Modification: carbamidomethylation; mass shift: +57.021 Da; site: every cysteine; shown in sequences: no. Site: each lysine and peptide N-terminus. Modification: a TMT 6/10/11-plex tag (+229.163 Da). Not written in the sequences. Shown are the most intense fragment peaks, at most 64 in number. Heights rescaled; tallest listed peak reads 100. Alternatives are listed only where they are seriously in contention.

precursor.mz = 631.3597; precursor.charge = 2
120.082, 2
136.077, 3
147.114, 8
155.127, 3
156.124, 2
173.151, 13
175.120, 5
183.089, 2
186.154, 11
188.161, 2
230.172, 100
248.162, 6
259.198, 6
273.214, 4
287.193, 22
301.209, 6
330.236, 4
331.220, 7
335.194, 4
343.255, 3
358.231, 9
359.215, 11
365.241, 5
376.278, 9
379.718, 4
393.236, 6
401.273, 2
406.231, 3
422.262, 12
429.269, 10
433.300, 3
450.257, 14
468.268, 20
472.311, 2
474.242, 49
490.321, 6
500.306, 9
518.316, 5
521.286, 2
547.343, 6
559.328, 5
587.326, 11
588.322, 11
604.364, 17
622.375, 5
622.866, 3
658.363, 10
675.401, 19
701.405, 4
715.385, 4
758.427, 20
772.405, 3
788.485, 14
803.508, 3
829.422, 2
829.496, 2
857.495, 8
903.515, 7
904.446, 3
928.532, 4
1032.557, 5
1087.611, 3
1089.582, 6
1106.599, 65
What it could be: {"EDIAGGGGK": "99%"}
Modifications: only the fixed ones
Chemical formula: C48[13C]8H94N12[15N]2O18
Calculated mass: 1260.7080 Da
Error: -2.5 ppm
Share of listed intensity explained: 45%
Bond coverage: 8 of 8
Taxon: Cupriavidus necator
Precursor neutral mass: 1260.705 Da
Specificity: one end was not made by the enzyme
Assigned peaks:
- cleaved tag, 230.172
- a1, 331.220
- b1, 359.215
- y1, 376.278
- y2, 433.300
- y3-H2O, 472.311
- b2, 474.242
- y3, 490.321
- y4, 547.343
- a3, 559.328
- b3, 587.326
- y5, 604.364
- b4, 658.363
- y6, 675.401
- b5, 715.385
- b6, 772.405
- y7, 788.485
- b7, 829.422
- y8, 903.515

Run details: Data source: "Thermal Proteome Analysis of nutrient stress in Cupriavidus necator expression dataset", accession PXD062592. In terms of species, the sample is from Cupriavidus necator H16. Conditions of this sample: strain: H16; material: cells. Enzymatic digestion was performed using trypsin. MS instrument: Q Exactive. Where isotope peaks gave a fragment's charge, it was converted to its singly charged m/z.